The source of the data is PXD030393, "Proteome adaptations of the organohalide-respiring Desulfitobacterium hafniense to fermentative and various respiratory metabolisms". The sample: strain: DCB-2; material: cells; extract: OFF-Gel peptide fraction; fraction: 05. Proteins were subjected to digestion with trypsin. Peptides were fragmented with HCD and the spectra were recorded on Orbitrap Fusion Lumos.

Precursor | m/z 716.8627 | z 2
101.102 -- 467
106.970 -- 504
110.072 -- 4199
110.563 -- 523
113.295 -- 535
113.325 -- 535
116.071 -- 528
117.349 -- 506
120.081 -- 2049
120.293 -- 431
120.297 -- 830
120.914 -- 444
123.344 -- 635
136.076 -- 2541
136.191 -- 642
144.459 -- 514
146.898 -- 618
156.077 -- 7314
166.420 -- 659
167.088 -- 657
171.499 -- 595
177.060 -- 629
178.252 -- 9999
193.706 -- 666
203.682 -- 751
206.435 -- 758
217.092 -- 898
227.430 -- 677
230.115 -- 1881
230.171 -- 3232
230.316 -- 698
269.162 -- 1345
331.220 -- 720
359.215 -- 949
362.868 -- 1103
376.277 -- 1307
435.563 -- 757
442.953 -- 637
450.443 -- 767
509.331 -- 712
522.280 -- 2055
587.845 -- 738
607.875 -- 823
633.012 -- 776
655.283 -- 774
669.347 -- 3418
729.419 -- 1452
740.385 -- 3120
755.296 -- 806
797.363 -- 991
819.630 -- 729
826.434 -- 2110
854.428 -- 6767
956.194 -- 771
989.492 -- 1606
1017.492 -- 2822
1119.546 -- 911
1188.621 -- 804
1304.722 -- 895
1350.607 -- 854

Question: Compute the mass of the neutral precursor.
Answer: A neutral mass of 1431.711 Da follows from (m/z − 1.00728) × 2.

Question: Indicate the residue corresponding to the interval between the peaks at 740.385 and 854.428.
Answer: Measured gap 114.043 versus residue mass 114.043: a match to asparagine (N).

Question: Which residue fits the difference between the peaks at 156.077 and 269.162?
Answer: Taking the difference yields 113.085, in agreement with leucine or isoleucine (L/I), residue mass 113.084.

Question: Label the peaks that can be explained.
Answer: 156.077 -> y1 | 269.162 -> y2 | 359.215 -> b1 | 522.280 -> b2 | 669.347 -> b3 | 740.385 -> b4 | 854.428 -> b5 | 1017.492 -> b6 | 331.220 -> a1 | 826.434 -> a5 | 989.492 -> a6 | 110.072 -> Imm-H | 120.081 -> Imm-F | 136.076 -> Imm-Y | 230.171 -> intact tag

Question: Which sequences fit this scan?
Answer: [+229.1629]-EYFANYFLH
Conf.: firm, 99%
Also possible: none